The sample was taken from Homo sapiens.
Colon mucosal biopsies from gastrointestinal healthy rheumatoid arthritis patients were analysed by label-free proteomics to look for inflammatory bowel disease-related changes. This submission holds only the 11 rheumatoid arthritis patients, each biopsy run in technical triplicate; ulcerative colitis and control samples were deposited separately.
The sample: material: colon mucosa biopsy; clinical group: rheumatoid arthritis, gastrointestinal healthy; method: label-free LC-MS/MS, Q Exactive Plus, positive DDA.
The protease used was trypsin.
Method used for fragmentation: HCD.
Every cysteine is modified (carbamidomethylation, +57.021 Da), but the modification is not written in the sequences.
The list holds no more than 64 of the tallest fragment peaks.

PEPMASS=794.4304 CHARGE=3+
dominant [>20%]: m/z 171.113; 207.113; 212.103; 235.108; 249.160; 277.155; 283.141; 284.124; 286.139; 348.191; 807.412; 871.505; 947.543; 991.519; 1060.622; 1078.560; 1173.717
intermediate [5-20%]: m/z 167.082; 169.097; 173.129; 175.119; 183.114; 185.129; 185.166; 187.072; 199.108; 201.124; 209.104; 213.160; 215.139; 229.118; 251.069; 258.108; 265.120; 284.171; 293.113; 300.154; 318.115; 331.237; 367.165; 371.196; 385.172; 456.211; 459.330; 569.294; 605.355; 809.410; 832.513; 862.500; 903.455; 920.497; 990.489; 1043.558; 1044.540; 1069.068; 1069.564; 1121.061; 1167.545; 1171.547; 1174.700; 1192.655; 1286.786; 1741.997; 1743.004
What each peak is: 249.160 -> a2; 277.155 -> b2; 284.124 -> PAD internal; 1060.622 -> y9; 871.505 -> y16++; 1173.717 -> y10; 348.191 -> b3; 947.543 -> y8; 456.211 -> PADTA internal; 569.294 -> PADTAL internal; 1286.786 -> y11; 385.172 -> PADT internal; 1743.004 -> y16 iso1; 331.237 -> y3; 832.513 -> y7; 1044.540 -> y19-NH3++; 1741.997 -> y16; 862.500 -> y16-H2O++; 459.330 -> y4
Peptide candidates:
#1 LYAYEPADTALLLDNMKKALK | 0.99
Modifications: none | Theoretical neutral mass: 2380.2712 Da | Mass error: -0.8 ppm | Cleavages seen: 10 of 20 | Protein's organism: Homo sapiens